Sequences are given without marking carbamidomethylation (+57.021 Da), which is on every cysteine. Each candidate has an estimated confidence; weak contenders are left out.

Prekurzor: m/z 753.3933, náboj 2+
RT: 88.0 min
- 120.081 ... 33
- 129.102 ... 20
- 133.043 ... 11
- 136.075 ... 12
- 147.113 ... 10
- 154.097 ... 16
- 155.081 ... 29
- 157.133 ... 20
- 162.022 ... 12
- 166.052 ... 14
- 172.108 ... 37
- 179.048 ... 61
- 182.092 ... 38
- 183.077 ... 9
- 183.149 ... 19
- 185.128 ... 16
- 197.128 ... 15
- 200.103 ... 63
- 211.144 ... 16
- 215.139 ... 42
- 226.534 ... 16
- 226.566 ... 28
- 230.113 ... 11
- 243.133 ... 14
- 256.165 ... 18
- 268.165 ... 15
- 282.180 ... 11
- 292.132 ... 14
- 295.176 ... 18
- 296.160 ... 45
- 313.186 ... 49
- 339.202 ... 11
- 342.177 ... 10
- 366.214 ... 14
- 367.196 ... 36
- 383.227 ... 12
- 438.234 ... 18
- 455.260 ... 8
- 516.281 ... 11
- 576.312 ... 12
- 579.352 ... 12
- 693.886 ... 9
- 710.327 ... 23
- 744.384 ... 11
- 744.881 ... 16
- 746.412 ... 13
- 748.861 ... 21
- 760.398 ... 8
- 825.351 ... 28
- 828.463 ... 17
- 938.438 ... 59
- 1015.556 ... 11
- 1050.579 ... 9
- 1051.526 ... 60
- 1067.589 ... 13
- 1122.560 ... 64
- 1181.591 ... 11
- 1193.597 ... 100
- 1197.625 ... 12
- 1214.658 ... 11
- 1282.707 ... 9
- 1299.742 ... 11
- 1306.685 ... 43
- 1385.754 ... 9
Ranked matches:
  QAIAALIDRDFIC (low)
  QALAALIDRDFIC (low)
Neutral mass: 1504.772 Da
Fragment matches under the best match: y10 = 1193.597, y9 = 1122.560, b2 = 200.103, y1 = 179.048, y8 = 1051.526, y7 = 938.438, b3 = 313.186, b3-NH3 = 296.160, y11 = 1306.685, b2-H2O = 182.092, a2 = 172.108, b4-NH3 = 367.196, immonium F = 120.081, y6 = 825.351, y5 = 710.327, internal AI-CO = 157.133, internal AIA = 256.165, b3-H2O = 295.176, b5-NH3 = 438.234, precursor-NH3++ = 744.881, internal AI = 185.128, b4-H2O = 366.214, y2 = 292.132, b10 = 1067.589, b11-NH3 = 1197.625, precursor-H2O++ = 744.384, b11 = 1214.658, immonium C(cam) = 133.043, b2-NH3 = 183.077, b5 = 455.260

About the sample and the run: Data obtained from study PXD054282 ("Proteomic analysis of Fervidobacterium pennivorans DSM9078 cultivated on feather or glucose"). The sample derives from Fervidobacterium pennivorans DSM 9078. Conditions of this sample: strain: DSM 9078; genome: CP003260. Proteins were cut into peptides with trypsin. Instrument: Orbitrap Exploris 480.